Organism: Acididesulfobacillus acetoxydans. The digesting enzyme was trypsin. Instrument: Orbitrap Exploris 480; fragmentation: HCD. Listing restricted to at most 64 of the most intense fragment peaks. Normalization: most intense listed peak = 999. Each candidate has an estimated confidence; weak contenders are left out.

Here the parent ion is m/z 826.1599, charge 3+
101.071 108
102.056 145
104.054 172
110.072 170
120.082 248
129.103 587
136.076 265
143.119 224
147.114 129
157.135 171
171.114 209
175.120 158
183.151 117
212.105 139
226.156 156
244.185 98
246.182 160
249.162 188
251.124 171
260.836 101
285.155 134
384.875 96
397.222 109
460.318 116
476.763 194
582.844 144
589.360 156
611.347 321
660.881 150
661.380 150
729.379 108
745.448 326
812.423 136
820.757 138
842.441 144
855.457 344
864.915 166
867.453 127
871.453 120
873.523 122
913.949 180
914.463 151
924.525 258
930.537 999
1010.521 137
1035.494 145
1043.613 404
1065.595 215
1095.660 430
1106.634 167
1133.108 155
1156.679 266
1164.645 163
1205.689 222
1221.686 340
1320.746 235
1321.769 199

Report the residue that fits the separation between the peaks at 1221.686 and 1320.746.
Here the gap is 99.060, a match for valine (V) with its residue mass of 99.068.

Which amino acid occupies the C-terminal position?
K = lysine.

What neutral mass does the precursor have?
Evaluating 3 × (m/z − 1.00728) gives 2475.458 Da.

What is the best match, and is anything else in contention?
{"KLADQIGEPLVGVILGQGVETLVK": "almost certain"}

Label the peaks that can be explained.
101.07 -> Imm-Q, 102.06 -> Imm-E, 129.10 -> y1-H2O+, 147.11 -> y1+, 246.18 -> y2+, 285.16 -> internal QGV, 460.32 -> y4+, 476.76 -> b9++, 582.84 -> b11++, 589.36 -> y5+, 611.35 -> b12++, 660.88 -> b13++, 661.38 -> b13++ iso1, 745.45 -> y7+, 855.46 -> b8+, 930.54 -> y9+, 1043.61 -> y10+, 1065.60 -> b10+, 1156.68 -> y11+, 1164.65 -> b11+, 1221.69 -> b12+, 1320.75 -> b13+